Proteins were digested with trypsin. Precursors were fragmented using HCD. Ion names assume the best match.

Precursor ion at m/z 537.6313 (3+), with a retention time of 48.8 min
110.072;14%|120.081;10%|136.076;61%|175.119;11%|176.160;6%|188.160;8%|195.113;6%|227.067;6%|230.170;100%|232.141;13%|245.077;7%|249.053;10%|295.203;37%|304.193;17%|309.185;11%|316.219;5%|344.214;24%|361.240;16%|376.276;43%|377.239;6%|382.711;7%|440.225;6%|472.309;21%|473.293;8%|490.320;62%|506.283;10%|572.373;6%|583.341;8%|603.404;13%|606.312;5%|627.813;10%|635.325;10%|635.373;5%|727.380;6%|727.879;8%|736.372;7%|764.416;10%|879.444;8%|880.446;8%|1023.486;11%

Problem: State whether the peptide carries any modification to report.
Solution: Yes. The peptide carries the following: a TMT 6/10/11-plex tag on K2 and a TMT 6/10/11-plex tag on K9.

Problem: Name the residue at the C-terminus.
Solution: Lysine [K].

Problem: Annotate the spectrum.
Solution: 376.276 [y1+ +K[TMT6plex]], 490.320 [y2+ +N], 603.404 [y3+ +I], 472.309 [b2+ +NK[TMT6plex]], 635.373 [b3+ +Y], 764.416 [b4+ +E], 382.711 [b4++], 879.444 [b5+ +D], 440.225 [b5++], 473.293 [y2-NH3+], 309.185 [b3-H2O++], 136.076 [imm Y], 230.170 [intact tag], 880.446 [b5+ 13C]

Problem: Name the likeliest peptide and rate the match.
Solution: NK[TMT6plex]YEDEINK[TMT6plex]
Est. probability: 0.99
Other candidates: none found

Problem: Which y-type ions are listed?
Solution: y1, y2 and y3.

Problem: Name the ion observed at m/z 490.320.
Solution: The signal at m/z 490.320 corresponds to y2+, namely the last 2 residues (NK), charge 1+.

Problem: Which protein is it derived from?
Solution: Keratin, type II cytoskeletal 5 (KRT5, P13647, Homo sapiens), residues 256 to 264 (other genes whose proteins hold it: 3).

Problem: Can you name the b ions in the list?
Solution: b2, b3, b4 and b5.